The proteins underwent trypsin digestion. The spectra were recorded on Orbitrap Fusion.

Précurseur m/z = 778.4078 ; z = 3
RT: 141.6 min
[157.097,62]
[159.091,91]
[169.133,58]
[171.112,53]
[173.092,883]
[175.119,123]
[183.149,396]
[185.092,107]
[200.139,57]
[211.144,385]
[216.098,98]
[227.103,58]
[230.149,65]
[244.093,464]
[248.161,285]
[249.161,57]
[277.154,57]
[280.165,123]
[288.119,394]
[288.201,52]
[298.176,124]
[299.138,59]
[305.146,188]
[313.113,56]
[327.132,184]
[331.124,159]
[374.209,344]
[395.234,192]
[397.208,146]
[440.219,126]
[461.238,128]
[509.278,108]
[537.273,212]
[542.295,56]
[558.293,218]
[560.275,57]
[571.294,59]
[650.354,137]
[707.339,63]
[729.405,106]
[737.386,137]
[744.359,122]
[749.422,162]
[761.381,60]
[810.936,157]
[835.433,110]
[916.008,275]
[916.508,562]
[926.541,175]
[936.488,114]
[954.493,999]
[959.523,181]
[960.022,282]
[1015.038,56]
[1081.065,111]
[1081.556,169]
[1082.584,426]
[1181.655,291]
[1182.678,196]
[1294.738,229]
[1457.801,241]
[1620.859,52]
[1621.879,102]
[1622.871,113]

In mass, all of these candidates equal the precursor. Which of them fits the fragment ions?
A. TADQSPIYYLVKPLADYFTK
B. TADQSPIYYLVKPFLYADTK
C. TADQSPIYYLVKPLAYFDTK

A
Looking at matched b and y ions, we get 17 for A, 14 for B and 15 for C.

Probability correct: 0.99
Interpreted peaks: int SP-CO at 157.097, b2 at 173.092, int PI-CO at 183.149, int SP at 185.092, int PI at 211.144, int QS at 216.098, y2-H2O at 230.149, int DQ at 244.093, y2 at 248.161, int IY-CO at 249.161, int IY at 277.154, int SPI-H2O at 280.165, b3 at 288.119, int SPI at 298.176, int YY-CO at 299.138, int DQS-H2O at 313.113, int YY at 327.132, int DQS at 331.124, int PIY at 374.209, y3 at 395.234, int PLAD at 397.208, int IYY at 440.219, int SPIY at 461.238, int PIYY at 537.273, y4 at 558.293, int PLADY at 560.275, int PIYYL at 650.354, int PLADYF at 707.339, y12(2+) at 729.405, y6 at 744.359, int PIYYLV at 749.422, y13(2+) at 810.936, y15(2+) at 916.008, y15(2+)+i at 916.508, y8-H2O at 936.488, y8 at 954.493, y16(2+) at 959.523, y16(2+)+i at 960.022, y17-NH3(2+) at 1015.038, y18(2+) at 1081.065, y9 at 1082.584, y10 at 1181.655, y11 at 1294.738, y12 at 1457.801, y13 at 1620.859